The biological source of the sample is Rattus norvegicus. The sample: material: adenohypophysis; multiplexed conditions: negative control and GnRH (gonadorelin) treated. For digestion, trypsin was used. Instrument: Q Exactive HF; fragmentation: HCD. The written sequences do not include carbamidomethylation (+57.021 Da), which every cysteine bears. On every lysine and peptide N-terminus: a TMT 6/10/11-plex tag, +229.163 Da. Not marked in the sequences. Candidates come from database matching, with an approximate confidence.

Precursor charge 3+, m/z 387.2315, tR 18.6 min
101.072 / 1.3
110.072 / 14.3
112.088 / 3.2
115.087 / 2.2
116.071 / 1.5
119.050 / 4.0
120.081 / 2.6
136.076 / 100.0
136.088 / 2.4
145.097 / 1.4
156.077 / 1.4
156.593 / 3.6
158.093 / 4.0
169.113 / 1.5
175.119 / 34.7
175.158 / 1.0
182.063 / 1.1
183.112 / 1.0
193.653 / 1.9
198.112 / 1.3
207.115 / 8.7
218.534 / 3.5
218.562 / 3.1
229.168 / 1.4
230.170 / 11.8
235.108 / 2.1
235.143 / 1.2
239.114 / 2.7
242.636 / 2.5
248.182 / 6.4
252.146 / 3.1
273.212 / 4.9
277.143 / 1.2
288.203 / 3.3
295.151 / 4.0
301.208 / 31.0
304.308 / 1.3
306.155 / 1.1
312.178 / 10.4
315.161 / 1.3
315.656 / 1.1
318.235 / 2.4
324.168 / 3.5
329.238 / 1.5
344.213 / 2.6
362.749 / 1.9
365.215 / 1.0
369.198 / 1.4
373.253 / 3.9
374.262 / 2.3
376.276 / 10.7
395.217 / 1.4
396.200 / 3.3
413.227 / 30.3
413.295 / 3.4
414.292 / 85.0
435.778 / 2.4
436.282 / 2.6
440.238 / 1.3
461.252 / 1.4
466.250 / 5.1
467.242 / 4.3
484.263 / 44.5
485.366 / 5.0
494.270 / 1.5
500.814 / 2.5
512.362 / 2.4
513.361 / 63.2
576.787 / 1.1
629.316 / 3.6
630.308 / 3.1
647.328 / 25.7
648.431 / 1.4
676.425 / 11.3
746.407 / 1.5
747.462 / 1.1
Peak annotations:
175.119,y(1) +R
312.178,y(2) +H
156.593,y(2)(2+)
413.227,y(3) +T
207.115,y(3)(2+)
484.263,y(4) +A
242.636,y(4)(2+)
647.328,y(5) +Y
324.168,y(5)(2+)
301.208,b(1) +A
414.292,b(2) +I
513.361,b(3) +V
676.425,b(4) +Y
747.462,b(5) +A
158.093,y(1)-NH3
295.151,y(2)-NH3
395.217,y(3)-H2O
396.200,y(3)-NH3
198.112,y(3)-H2O(2+)
466.250,y(4)-H2O
467.242,y(4)-NH3
629.316,y(5)-H2O
315.161,y(5)-H2O(2+)
315.656,y(5)-NH3(2+)
273.212,a(1)
485.366,a(3)
648.431,a(4)
235.108,internal YA
239.114,internal TH
110.072,imm. H
112.088,imm. R-NH3
136.076,imm. Y
230.170,intact tag
First choice: AIVYATHR
Conf.: 0.99
Mods: only the fixed ones | Formula: C50[13C]4H87N14[15N]O13 | Mass error: +1.2 ppm | Backbone bonds with an ion: 7 of 7 | From protein: Proteasome subunit beta type-8 (Psmb8, P28064) | Organism: Rattus norvegicus | Observed mass: 1158.673 Da | Order not shown by the fragments: none